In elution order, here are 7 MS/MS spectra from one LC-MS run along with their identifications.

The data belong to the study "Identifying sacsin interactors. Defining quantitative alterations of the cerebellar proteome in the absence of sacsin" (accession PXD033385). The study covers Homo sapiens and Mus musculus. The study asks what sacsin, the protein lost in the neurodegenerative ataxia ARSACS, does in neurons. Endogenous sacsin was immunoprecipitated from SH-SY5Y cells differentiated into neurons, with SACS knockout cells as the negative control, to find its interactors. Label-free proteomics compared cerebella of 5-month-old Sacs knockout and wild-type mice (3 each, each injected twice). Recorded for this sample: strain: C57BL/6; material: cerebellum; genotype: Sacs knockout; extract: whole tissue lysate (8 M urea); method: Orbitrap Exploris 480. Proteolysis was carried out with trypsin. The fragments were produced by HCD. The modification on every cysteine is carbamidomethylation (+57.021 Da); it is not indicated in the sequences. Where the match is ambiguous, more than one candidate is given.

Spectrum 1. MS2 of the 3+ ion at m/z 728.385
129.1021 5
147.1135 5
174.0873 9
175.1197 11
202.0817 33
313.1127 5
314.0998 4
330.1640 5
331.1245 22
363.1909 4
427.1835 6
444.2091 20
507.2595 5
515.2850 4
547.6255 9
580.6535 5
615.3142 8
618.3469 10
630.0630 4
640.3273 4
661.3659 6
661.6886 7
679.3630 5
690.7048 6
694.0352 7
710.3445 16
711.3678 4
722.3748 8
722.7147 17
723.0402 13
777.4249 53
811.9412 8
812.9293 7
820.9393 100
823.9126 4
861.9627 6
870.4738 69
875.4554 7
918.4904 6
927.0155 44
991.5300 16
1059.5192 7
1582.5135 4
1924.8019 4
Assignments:
820.9393  y15++
870.4738  y16++
777.4249  y14++
927.0155  y17++
202.0817  b2
331.1245  b3
444.2091  b4
722.7147  precursor-NH3+++
991.5300  y18++
175.1197  y1
618.3469  y17+++
174.0873  a2
811.9412  y15-H2O++
722.3748  precursor-H2O+++
615.3142  y11++
861.9627  y16-NH3++
427.1835  b4-NH3
330.1640  internal-SEL
313.1127  b3-H2O
679.3630  y12++
314.0998  b3-NH3
Best candidate: NSELVSPVKPERLSSGQAER (0.90)
Modifications: none | Calculated mass: 2182.1342 Da | Cleavages seen: 8 of 19

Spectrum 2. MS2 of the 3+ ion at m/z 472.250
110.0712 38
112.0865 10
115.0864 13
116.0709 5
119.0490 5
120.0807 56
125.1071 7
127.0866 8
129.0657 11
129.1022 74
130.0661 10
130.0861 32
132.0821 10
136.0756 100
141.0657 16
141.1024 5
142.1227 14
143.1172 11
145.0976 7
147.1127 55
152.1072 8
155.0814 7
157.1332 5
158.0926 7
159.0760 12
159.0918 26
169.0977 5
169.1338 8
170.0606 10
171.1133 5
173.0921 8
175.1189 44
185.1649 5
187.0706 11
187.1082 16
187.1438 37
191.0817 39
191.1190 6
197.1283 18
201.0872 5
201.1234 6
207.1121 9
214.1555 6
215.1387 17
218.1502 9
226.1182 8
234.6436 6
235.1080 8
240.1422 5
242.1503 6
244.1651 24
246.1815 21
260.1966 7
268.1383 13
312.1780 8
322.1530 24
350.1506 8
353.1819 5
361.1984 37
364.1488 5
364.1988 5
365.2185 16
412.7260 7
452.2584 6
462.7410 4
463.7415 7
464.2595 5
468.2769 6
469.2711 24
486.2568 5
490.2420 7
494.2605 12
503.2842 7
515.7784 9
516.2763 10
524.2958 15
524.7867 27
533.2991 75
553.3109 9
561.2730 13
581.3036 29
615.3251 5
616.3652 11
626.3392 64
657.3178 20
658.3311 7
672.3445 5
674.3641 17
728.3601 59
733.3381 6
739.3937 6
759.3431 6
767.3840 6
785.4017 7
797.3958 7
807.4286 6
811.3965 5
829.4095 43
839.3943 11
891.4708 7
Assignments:
136.0756  immonium Y
533.2991  y8++
626.3392  y9++
175.1189  y1
110.0712  immonium H
524.7867  y8-NH3++
159.0918  immonium W
322.1530  a2
469.2711  y7++
524.2958  y8-H2O++
112.0865  immonium R-NH3
312.1780  y2
350.1506  b2
158.0926  y1-NH3
412.7260  y6++
807.4286  y6-NH3
468.2769  y3
234.6436  y3++
Best candidate: YWQIQLDRHR (0.99)
Modifications: none | Calculated mass: 1413.7266 Da | Cleavages seen: 7 of 9

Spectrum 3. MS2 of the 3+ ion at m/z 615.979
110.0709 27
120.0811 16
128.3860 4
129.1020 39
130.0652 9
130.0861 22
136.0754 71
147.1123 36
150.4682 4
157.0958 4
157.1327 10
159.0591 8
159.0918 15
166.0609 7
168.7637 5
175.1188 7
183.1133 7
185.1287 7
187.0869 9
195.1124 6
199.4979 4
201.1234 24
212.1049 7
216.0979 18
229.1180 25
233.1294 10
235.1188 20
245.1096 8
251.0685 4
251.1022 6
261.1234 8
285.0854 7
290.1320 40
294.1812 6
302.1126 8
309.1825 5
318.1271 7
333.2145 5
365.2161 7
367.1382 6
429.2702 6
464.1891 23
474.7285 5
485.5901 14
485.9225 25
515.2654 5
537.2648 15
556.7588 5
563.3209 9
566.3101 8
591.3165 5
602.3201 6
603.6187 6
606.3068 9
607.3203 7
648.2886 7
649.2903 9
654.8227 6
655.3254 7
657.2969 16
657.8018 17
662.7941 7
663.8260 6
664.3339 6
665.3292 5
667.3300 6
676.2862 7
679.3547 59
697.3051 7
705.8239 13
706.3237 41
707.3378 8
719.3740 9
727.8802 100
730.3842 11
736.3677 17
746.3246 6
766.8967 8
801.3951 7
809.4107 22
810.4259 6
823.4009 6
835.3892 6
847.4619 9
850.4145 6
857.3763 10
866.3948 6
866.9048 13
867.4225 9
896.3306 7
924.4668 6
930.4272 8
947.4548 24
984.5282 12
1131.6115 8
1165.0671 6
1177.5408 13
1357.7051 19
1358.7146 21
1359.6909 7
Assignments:
727.8802  y12++
136.0754  immonium Y
679.3547  y11++
129.1020  y1-H2O
147.1123  y1
110.0709  immonium H
229.1180  b2
485.9225  y12+++ 13C
201.1234  a2
130.0861  y1-NH3
809.4107  y13++
1358.7146  y11 13C
1357.7051  y11
120.0811  immonium F
485.5901  y12+++
984.5282  y8
563.3209  y5
719.3740  y12-NH3++
847.4619  y7
1131.6115  y9
566.3101  y9++
850.4145  b14++
Best candidate: IDYPPEFHQRPGYVK (0.99)
Modifications: none | Calculated mass: 1844.9210 Da | Cleavages seen: 8 of 14
Probable co-eluting peptide: MWDPHNDPNAQGDAFK, charge 3, m/z 614.93; its peaks: y2 294.1812, b2 318.1271, y3 365.2161, y5 537.2648, y6 665.3292, b7 896.3306, y9 947.4548

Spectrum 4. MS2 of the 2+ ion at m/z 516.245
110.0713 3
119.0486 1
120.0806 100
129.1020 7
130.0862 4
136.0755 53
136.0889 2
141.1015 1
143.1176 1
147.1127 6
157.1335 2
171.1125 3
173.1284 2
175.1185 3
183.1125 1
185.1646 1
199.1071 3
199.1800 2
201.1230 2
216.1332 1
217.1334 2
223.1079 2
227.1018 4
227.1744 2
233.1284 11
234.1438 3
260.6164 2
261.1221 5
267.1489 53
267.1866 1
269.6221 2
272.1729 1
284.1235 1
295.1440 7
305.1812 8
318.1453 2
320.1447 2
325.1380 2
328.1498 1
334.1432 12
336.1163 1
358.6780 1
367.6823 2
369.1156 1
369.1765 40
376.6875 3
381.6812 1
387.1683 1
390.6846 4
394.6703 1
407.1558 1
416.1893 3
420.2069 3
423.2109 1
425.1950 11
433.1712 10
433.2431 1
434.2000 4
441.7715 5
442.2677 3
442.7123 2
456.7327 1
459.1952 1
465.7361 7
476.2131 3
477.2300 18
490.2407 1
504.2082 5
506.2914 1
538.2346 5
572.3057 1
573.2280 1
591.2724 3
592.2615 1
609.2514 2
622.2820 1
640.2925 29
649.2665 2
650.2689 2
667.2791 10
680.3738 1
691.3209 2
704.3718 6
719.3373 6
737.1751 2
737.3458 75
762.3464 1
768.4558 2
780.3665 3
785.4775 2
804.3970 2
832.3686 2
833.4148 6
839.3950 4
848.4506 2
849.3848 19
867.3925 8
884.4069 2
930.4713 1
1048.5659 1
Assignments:
120.0806  immonium F
737.3458  y7
267.1489  a2
136.0755  immonium Y
369.1765  y7++
640.2925  y6
477.2300  y5
233.1284  internal-PY-CO
433.1712  internal-PYGD
867.3925  y8-NH3
305.1812  y3
295.1440  b2
129.1020  y1-H2O
147.1127  y1
719.3373  y7-H2O
504.2082  internal-PYGDA
261.1221  internal-PY
434.2000  y8-NH3++
130.0862  y1-NH3
234.1438  y2
420.2069  y4
442.7123  y8++
318.1453  internal-PYG
884.4069  y8
216.1332  y2-H2O
407.1558  internal-YGDA
622.2820  y6-H2O
336.1163  internal-YGD
Best candidate: FFPYGDASK (0.99)
Modifications: none | Calculated mass: 1030.4760 Da | Cleavages seen: 8 of 8
Probable co-eluting peptide: TPELTWER, charge 2, m/z 516.26; its peaks: y1 175.1185, b2 199.1071, b3 328.1498, y3 490.2407, y5 704.3718, y6 833.4148, y7 930.4713

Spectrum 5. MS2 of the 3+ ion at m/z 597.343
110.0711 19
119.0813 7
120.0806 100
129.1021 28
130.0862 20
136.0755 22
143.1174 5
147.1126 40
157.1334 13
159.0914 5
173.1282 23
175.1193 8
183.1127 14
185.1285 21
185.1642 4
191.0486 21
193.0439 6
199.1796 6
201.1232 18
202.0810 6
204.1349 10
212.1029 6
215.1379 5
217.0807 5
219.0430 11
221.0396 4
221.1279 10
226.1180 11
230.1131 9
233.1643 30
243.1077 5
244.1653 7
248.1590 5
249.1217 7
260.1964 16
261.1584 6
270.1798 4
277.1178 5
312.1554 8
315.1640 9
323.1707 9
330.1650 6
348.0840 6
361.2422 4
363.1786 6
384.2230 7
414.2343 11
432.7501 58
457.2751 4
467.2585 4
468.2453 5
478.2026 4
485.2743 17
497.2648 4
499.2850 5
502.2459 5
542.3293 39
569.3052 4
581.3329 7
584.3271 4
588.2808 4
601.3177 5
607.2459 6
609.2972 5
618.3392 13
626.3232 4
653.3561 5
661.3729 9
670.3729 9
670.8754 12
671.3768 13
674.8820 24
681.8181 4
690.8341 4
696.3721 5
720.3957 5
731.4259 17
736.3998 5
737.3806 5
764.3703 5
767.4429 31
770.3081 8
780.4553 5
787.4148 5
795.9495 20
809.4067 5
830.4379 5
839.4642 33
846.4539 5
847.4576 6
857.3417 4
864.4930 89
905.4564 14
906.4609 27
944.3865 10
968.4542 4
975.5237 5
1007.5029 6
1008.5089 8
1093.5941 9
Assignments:
864.4930  y9
432.7501  y9++
147.1126  y1
542.3293  y6
767.4429  y8
129.1021  y1-H2O
185.1285  b2
130.0862  y1-NH3
485.2743  b5
157.1334  a2
226.1180  internal-PGA
414.2343  internal-VSNI
204.1349  y2
323.1707  internal-QPP
1093.5941  y11
315.1640  internal-SNI
384.2230  y8++
581.3329  b6-NH3
847.4576  y9-NH3
468.2453  b5-NH3
975.5237  y10-NH3
653.3561  y7-NH3
780.4553  b8-H2O
457.2751  a5
467.2585  b5-H2O
Best candidate: IAVSNIVTQPPQPGAIGK (0.90)
Modifications: none | Calculated mass: 1789.0098 Da | Cleavages seen: 8 of 17

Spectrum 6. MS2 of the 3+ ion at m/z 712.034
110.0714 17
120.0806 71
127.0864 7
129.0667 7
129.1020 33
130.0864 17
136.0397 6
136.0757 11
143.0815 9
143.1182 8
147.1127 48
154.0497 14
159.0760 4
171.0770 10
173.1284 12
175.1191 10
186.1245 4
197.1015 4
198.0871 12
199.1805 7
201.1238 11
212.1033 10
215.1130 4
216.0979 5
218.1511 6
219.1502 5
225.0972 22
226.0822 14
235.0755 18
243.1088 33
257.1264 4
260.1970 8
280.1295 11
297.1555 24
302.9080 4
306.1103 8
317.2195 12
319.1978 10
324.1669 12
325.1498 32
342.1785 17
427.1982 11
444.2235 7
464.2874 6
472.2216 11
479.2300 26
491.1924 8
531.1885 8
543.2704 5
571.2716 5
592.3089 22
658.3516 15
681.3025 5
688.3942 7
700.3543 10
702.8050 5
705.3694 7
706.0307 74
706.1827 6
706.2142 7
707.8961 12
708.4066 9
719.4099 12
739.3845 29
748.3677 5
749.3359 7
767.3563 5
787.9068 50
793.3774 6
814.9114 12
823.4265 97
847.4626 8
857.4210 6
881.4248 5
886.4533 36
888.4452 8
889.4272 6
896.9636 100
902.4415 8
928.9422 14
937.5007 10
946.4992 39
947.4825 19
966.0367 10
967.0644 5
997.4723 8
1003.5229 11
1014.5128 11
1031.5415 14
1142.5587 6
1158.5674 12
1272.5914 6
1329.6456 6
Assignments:
896.9636  y16++
823.4265  y15++
706.0307  precursor-H2O+++
120.0806  immonium F
787.9068  y14++
147.1127  y1
946.4992  y17++
129.1020  y1-H2O
243.1088  b2
325.1498  b3-NH3
225.0972  b2-H2O
342.1785  b3
130.0864  y1-NH3
658.3516  y12++
928.9422  b17-H2O++
226.0822  b2-NH3
1031.5415  y10
198.0871  internal-SQ-H2O
719.4099  y7
317.2195  y3
814.9114  y15-NH3++
707.8961  y13++
324.1669  b3-H2O
1003.5229  y18++
1014.5128  y10-NH3
472.2216  b4-NH3
937.5007  y17-H2O++
847.4626  y8
888.4452  y16-NH3++
260.1970  y2
464.2874  y4
543.2704  b9-H2O++
216.0979  internal-SQ
215.1130  a2
Best candidate: QNVFACVRQPSQGPTFGIK (0.99)
Modifications: only the fixed ones | Calculated mass: 2133.0789 Da | Cleavages seen: 14 of 18

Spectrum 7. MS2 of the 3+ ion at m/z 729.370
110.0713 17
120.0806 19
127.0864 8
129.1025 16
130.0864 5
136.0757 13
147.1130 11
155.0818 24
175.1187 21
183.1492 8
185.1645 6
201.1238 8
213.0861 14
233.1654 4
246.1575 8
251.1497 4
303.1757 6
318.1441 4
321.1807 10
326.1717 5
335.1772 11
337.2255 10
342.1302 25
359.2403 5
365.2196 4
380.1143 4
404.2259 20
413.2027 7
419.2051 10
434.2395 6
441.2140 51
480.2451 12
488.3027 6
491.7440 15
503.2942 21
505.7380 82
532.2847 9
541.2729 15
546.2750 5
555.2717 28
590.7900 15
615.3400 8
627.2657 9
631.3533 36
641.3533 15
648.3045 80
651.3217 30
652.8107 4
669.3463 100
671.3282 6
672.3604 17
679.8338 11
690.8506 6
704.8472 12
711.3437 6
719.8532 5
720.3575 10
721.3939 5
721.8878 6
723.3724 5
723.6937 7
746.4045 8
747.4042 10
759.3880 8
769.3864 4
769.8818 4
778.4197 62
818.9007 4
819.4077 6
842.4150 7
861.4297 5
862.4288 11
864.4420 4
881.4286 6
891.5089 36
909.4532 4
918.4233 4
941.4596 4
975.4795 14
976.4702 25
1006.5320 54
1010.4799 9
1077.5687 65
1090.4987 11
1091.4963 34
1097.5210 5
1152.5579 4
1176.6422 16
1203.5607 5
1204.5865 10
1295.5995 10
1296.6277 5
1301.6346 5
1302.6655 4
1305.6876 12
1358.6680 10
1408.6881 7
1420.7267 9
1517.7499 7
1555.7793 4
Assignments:
669.3463  b5
505.7380  b8++
648.3045  b11++
1077.5687  y9
778.4197  y6
1006.5320  y8
441.2140  b7++
631.3533  y5
891.5089  y7
555.2717  b9++
342.1302  internal-PDE
503.2942  y4
175.1187  y1
404.2259  y3
120.0806  immonium F
110.0713  immonium H
1176.6422  y10
590.7900  b10++
641.3533  a5
213.0861  internal-PD
704.8472  b12++
1305.6876  y11
335.1772  b5++
419.2051  b3
1295.5995  b11
627.2657  internal-PDEVAD
1010.4799  b8
532.2847  b4
1420.7267  y12
759.3880  y13++
201.1238  internal-VT
1408.6881  b12
1517.7499  y13
723.6937  precursor-NH3+++
842.4150  b14++
881.4286  b7
819.4077  y14-NH3++
303.1757  y2
723.3724  precursor-H2O+++
326.1717  b5-H2O++
546.2750  b9-H2O++
251.1497  internal-LH
818.9007  y14-H2O++
769.8818  b13-H2O++ 13C
769.3864  b13-H2O++
Best candidate: FRDLHPDEVADLFQVTQR (0.99)
Modifications: none | Calculated mass: 2185.0916 Da | Cleavages seen: 15 of 17